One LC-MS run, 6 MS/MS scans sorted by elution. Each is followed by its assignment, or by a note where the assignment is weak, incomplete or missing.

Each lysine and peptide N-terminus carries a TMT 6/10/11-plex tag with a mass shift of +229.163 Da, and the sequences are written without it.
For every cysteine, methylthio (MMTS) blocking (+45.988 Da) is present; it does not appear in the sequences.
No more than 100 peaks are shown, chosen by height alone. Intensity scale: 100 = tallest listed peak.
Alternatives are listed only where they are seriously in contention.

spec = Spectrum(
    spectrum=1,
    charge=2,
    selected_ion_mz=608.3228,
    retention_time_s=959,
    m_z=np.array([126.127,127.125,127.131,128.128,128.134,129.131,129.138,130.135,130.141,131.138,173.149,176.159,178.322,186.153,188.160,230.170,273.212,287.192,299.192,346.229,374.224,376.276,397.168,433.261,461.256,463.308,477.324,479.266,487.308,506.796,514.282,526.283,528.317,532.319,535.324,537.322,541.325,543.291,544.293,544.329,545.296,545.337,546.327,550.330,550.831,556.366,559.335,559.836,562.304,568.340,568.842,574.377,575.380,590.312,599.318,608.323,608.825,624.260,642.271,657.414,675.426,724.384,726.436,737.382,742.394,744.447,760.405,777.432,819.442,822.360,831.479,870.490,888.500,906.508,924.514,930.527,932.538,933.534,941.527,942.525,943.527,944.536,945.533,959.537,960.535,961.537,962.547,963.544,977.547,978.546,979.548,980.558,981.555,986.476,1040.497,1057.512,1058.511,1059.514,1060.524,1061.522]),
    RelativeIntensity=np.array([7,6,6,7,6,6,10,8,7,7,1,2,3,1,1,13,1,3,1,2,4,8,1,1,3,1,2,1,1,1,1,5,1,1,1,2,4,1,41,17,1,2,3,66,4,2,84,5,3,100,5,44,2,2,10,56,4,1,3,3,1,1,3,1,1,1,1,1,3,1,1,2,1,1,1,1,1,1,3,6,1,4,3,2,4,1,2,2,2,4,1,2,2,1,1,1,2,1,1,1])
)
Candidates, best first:
- GSST[Phospho]PTK (99%)
Theoretical neutral mass: 1214.6314 Da
Order not shown by the fragments: none
Peaks accounted for: 376.28: y1+; 477.32: y2+; 574.38: y3+; 287.19: b1+; 374.22: b2+; 461.26: b3+; 642.27: b4+; 556.37: y3-H2O+; 657.41: y4-H3PO4+; 737.38: y4-H2O+; 744.45: y5-H3PO4+; 831.48: y6-H3PO4+; 544.29: b4-H3PO4+; 624.26: b4-H2O+; 742.39: b6-H3PO4+; 822.36: b6-H2O+; 346.23: a2+; 433.26: a3+; 559.34: prec-H3PO4++; 599.32: prec-H2O++; 608.32: prec++; 230.17: whole tag; 126.13: reporter; 127.13: reporter; 127.13: reporter; 128.13: reporter; 128.13: reporter; 129.13: reporter; 129.14: reporter; 130.14: reporter; 130.14: reporter; 131.14: reporter; 545.30: b4-H3PO4+ iso1; 559.84: prec-H3PO4++ iso1; 575.38: y3+ iso1; 608.83: prec++ iso1

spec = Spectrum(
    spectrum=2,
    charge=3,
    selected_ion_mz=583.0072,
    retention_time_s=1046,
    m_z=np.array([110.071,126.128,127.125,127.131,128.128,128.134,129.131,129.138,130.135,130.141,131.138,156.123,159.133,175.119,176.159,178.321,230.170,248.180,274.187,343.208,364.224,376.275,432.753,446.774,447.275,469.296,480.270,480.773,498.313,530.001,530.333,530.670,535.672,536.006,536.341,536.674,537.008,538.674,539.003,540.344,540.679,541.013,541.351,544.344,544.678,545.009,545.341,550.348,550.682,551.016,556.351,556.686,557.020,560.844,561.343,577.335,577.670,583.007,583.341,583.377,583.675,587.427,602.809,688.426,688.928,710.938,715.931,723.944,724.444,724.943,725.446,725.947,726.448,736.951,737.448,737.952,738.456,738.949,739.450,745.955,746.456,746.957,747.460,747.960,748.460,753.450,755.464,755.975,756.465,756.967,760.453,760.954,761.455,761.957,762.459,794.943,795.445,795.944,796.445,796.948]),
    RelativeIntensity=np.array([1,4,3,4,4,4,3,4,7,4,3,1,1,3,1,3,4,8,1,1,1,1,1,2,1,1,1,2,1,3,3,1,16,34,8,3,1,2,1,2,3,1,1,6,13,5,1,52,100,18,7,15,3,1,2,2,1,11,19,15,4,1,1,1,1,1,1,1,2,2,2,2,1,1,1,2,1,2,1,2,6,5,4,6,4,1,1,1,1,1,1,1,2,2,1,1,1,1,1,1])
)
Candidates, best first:
- KTS[Phospho]SKSSVR (50%)
- KT[Phospho]SSKSSVR (20%)
- KTSSKSS[Phospho]VR (10%)
- KTSSKS[Phospho]SVR (10%)
The fragments leave the site open.
Peaks accounted for (first sequence): 175.12: y1+; 274.19: y2+; 446.77: y6++; 587.43: b1+; 343.21: y3-H2O+; 688.43: b7-H3PO4++; 737.95: b8-H3PO4++; 550.35: prec-H3PO4+++; 577.34: prec-NH3+++; 583.01: prec+++; 230.17: whole tag; 126.13: reporter; 127.13: reporter; 127.13: reporter; 128.13: reporter; 128.13: reporter; 129.13: reporter; 129.14: reporter; 130.14: reporter; 130.14: reporter; 131.14: reporter; 447.28: y6++ iso1; 550.68: prec-H3PO4+++ iso1; 551.02: prec-H3PO4+++ iso2; 577.67: prec-NH3+++ iso1; 583.34: prec+++ iso1; 583.68: prec+++ iso2; 688.93: b7-H3PO4++ iso1; 738.46: b8-H3PO4++ iso1

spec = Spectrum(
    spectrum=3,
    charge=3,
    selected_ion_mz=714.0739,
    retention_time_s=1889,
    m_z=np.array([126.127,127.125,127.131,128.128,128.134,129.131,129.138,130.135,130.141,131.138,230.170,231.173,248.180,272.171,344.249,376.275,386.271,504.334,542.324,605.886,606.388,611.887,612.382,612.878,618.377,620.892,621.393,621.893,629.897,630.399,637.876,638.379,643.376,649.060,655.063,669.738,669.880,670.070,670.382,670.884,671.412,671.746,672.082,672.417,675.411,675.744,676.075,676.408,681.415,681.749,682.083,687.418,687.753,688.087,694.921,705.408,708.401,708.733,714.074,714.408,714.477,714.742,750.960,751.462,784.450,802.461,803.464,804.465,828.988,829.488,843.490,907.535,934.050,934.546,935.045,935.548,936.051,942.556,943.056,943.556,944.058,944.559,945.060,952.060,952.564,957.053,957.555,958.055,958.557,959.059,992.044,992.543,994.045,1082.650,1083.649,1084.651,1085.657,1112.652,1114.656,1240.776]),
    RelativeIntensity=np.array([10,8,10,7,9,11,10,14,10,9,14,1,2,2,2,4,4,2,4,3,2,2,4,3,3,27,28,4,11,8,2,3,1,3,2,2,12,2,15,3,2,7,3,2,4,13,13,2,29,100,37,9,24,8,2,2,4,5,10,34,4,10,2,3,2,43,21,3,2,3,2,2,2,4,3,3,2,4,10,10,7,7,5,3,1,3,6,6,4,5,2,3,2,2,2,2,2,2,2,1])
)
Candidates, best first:
- RSS[Phospho]IIKDPSNQK (50%)
- RS[Phospho]SIIKDPSNQK (45%)
The fragments leave the site open.
Peaks accounted for (first sequence): 376.28: y1+; 504.33: y2+; 618.38: y3+; 705.41: y4+; 802.46: y5+; 637.88: y7++; 750.96: y9++; 386.27: b1+; 669.88: b7++; 784.45: y5-H2O+; 828.99: y11-H3PO4++; 542.32: b3-H3PO4+; 1240.78: b7-H3PO4+; 620.89: b7-H3PO4++; 681.42: prec-H3PO4+++; 708.40: prec-NH3+++; 714.07: prec+++; 230.17: whole tag; 126.13: reporter; 127.13: reporter; 127.13: reporter; 128.13: reporter; 128.13: reporter; 129.13: reporter; 129.14: reporter; 130.14: reporter; 130.14: reporter; 131.14: reporter; 231.17: whole tag iso1; 621.39: b7-H3PO4++ iso1; 621.89: b7-H3PO4++ iso2; 638.38: y7++ iso1; 670.38: b7++ iso1; 670.88: b7++ iso2; 708.73: prec-NH3+++ iso1; 751.46: y9++ iso1; 803.46: y5+ iso1; 804.47: y5+ iso2; 829.49: y11-H3PO4++ iso1

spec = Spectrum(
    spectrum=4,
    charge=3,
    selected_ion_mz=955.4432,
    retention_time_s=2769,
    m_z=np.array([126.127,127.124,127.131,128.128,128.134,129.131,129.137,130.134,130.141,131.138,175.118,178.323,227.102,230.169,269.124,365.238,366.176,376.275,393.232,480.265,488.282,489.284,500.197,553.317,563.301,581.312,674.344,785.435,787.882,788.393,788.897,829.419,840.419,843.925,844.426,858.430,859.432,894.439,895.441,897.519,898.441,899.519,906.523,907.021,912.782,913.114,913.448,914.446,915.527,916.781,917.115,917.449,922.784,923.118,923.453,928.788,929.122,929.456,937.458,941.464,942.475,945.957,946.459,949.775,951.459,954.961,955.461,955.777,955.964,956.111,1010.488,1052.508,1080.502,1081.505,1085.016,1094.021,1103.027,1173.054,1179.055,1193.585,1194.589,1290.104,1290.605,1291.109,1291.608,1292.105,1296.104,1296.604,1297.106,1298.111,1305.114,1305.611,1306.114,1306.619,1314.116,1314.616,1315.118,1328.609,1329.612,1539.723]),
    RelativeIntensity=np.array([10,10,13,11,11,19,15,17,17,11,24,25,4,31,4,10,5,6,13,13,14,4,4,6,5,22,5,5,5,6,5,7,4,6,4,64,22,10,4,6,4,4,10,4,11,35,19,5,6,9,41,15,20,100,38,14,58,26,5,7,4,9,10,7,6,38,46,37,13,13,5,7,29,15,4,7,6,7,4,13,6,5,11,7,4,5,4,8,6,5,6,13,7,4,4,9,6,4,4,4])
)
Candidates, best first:
- YSTPSEGEIPERYST[Phospho]PSGEALER (95%)
Theoretical neutral mass: 2863.3116 Da
Order not shown by the fragments: P4-E6, P10-R12, Y13-T15, P16-S17, G18-E19, A20-E22
Peaks accounted for: 175.12: y1+; 488.28: y4+; 674.34: y6+; 858.43: y8+; 393.23: b1+; 480.27: b2+; 581.31: b3+; 894.44: b6+; 951.46: b7+; 1080.50: b8+; 1193.59: b9+; 788.39: b12++; 840.42: y8-H2O+; 941.46: y9-H3PO4+; 843.93: y15-H3PO4++; 563.30: b3-H2O+; 1296.60: b22-H3PO4++; 365.24: a1+; 553.32: a3+; 1052.51: a8+; 922.78: prec-H3PO4+++; 949.78: prec-NH3+++; 500.20: internal-PSEGE; 230.17: whole tag; 126.13: reporter; 127.12: reporter; 127.13: reporter; 128.13: reporter; 128.13: reporter; 129.13: reporter; 129.14: reporter; 130.13: reporter; 130.14: reporter; 131.14: reporter; 489.28: y4+ iso1; 788.90: b12++ iso1; 844.43: y15-H3PO4++ iso1; 859.43: y8+ iso1; 895.44: b6+ iso1; 942.48: y9-H3PO4+ iso1; 1081.51: b8+ iso1; 1194.59: b9+ iso1; 1297.11: b22-H3PO4++ iso1

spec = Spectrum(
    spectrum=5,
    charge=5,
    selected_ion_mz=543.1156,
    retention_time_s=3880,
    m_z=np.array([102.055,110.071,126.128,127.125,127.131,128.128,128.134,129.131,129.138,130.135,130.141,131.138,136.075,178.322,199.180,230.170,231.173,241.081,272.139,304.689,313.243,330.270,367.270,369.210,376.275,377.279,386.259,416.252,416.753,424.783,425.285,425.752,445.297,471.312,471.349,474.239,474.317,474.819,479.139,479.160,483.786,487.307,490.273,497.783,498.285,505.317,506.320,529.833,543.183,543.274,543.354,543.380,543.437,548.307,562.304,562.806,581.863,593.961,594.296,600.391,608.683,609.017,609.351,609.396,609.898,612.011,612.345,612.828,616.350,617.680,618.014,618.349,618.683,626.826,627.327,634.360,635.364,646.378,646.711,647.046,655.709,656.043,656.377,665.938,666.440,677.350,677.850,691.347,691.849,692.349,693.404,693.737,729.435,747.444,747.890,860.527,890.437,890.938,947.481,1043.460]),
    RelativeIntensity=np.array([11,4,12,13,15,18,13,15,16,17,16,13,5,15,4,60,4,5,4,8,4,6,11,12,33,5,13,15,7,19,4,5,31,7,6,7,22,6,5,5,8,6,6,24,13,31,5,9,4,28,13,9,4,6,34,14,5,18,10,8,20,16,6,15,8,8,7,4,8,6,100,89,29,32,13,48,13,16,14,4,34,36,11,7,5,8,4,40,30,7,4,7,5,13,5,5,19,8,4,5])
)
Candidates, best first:
- EDKYEEEIKLLEEK (99%)
Theoretical neutral mass: 2710.5452 Da
Order not shown by the fragments: E1-D2
Peaks accounted for: 376.28: y1+; 505.32: y2+; 634.36: y3+; 747.44: y4+; 860.53: y5+; 609.40: y6++; 665.94: y7++; 487.31: y8+++; 474.24: b2+; 416.25: b3++; 497.78: b4++; 562.30: b5++; 626.83: b6++; 691.35: b7++; 747.89: b8++; 618.01: b9+++; 655.71: b10+++; 693.40: b11+++; 616.35: y3-H2O+; 729.44: y4-H2O+; 600.39: y6-H2O++; 471.35: internal-IK; 102.06: immonium E; 136.08: immonium Y; 230.17: whole tag; 126.13: reporter; 127.13: reporter; 127.13: reporter; 128.13: reporter; 128.13: reporter; 129.13: reporter; 129.14: reporter; 130.14: reporter; 130.14: reporter; 131.14: reporter; 231.17: whole tag iso1; 377.28: y1+ iso1; 416.75: b3++ iso1; 498.29: b4++ iso1; 506.32: y2+ iso1; 562.81: b5++ iso1; 609.90: y6++ iso1; 618.35: b9+++ iso1; 618.68: b9+++ iso2; 627.33: b6++ iso1; 635.36: y3+ iso1; 656.04: b10+++ iso1; 656.38: b10+++ iso2; 666.44: y7++ iso1; 691.85: b7++ iso1; 692.35: b7++ iso2; 693.74: b11+++ iso1

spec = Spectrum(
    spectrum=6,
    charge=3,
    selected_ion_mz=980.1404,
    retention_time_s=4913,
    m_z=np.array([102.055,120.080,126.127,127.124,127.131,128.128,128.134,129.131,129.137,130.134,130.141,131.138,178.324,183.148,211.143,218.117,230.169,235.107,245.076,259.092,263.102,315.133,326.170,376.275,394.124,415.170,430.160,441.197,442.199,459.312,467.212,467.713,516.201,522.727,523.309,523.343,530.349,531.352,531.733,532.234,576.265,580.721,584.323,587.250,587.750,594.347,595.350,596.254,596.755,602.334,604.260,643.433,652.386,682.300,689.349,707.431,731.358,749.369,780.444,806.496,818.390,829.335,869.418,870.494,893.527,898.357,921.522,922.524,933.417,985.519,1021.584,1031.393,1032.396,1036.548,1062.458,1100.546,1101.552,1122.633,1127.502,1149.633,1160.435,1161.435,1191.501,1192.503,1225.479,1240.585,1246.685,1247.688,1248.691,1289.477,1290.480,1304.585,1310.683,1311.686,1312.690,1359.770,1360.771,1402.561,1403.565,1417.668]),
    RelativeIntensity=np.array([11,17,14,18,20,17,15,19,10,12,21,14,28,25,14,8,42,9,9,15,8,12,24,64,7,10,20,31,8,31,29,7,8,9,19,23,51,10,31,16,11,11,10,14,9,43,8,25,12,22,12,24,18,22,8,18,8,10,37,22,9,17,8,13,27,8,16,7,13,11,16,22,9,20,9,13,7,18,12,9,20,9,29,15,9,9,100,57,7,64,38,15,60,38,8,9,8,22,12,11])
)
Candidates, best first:
- S[Phospho]LGDM[Oxidation]SDEELLLPIDDYLAM[Oxidation]K (95%)
Theoretical neutral mass: 2937.4046 Da
Order not shown by the fragments: S1-D4, S6-D7, P13-I14
Peaks accounted for: 376.28: y1+; 523.31: y2+; 594.35: y3+; 707.43: y4+; 870.49: y5+; 985.52: y6+; 1100.55: y7+; 1310.68: y9+; 682.30: b4+; 829.34: b5+; 1031.39: b7+; 1160.44: b8+; 1289.48: b9+; 1402.56: b10+; 459.31: y2-CH4SO+; 530.35: y3-CH4SO+; 643.43: y4-CH4SO+; 806.50: y5-CH4SO+; 921.52: y6-CH4SO+; 1036.55: y7-CH4SO+; 1149.63: y8-CH4SO+; 1246.69: y9-CH4SO+; 1359.77: y10-CH4SO+; 584.32: b4-H3PO4+; 731.36: b5-H3PO4+; 818.39: b6-H3PO4+; 898.36: b6-H2O+; 933.42: b7-H3PO4+; 1062.46: b8-H3PO4+; 1191.50: b9-H3PO4+; 1225.48: b9-CH4SO+; 1304.59: b10-H3PO4+; 1417.67: b11-H3PO4+; 326.17: internal-PID; 394.12: internal-DDY; 441.20: internal-PIDD; 604.26: internal-PIDDY; 102.06: immonium E; 230.17: whole tag; 126.13: reporter; 127.12: reporter; 127.13: reporter; 128.13: reporter; 128.13: reporter; 129.13: reporter; 129.14: reporter; 130.13: reporter; 130.14: reporter; 131.14: reporter; 442.20: internal-PIDD iso1; 531.35: y3-CH4SO+ iso1; 595.35: y3+ iso1; 922.52: y6-CH4SO+ iso1; 1032.40: b7+ iso1; 1101.55: y7+ iso1; 1161.44: b8+ iso1; 1192.50: b9-H3PO4+ iso1; 1247.69: y9-CH4SO+ iso1; 1248.69: y9-CH4SO+ iso2; 1290.48: b9+ iso1; 1311.69: y9+ iso1; 1312.69: y9+ iso2; 1360.77: y10-CH4SO+ iso1; 1403.57: b10+ iso1

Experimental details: Sampled organism(s): Mus musculus. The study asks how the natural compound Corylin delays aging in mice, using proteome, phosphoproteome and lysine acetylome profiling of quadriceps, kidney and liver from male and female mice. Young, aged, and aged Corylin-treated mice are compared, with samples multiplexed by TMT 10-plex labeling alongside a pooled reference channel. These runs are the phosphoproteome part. Recorded for this sample: strain: C57BL/6J; material: quadriceps muscle; extract: TiO2 phosphopeptide enrichment (acetyl-lysine flow-through); sex: female; mixed groups: young, aged, aged + Corylin, pooled reference. The protease here was trypsin. Measurements were performed with Orbitrap Fusion Lumos as the instrument.